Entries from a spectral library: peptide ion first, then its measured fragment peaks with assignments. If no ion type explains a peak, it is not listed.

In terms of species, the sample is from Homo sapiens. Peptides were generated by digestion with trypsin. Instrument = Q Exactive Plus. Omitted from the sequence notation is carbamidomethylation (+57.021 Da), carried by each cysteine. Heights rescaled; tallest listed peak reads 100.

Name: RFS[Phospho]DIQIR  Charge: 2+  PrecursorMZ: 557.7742
120.080 [1] <imm. F>
158.092 [3] <y1-NH3>
175.119 [10] <y1>
271.176 [2] <y2-NH3>
288.202 [1] <y2>
304.176 [3] <b2>
373.196 [3] <b3-H3PO4>
488.223 [13] <b4-H3PO4>
508.784 [100] <precursor-H3PO4++>
529.344 [18] <y4>
644.373 [3] <y5>
729.366 [6] <b6-H3PO4>
Match confidence: near certain, 99%